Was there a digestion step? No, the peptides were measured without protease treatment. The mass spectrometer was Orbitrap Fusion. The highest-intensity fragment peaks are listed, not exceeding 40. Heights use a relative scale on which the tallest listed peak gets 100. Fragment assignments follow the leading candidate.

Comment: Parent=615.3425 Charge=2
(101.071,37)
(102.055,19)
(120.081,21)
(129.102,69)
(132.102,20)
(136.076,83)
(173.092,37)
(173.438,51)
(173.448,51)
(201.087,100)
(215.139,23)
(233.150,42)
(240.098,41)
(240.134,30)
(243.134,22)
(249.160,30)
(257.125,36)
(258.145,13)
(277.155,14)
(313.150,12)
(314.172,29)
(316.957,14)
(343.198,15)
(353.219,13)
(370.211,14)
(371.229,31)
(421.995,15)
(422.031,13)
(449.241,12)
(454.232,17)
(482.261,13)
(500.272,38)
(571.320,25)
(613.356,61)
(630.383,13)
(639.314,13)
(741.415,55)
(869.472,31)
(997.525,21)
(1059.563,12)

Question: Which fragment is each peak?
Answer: y1 at 132.102 | y2 at 233.150 | b2 at 258.145 | b3 at 371.229 | b4 at 500.272 | b5 at 613.356 | b6 at 741.415 | b7 at 869.472 | b8 at 997.525 | y2-H2O at 215.139 | y3-H2O at 343.198 | b2-H2O at 240.134 | b3-H2O at 353.219 | b4-H2O at 482.261 | internal LQQ at 370.211 | Q immonium at 101.071 | E immonium at 102.055

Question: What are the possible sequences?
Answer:
1. KEIELQQQTI (99%)

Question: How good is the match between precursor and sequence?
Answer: Against the calculated m/z of 615.3404, the error is +3.4 ppm.

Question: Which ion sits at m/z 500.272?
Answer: The peak at m/z 500.272 comes from b4, that is, the first 4 residues (KEIE), charge 1+.

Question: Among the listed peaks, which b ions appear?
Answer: b2, b3, b4, b5, b6, b7 and b8.

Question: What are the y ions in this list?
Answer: y1 and y2.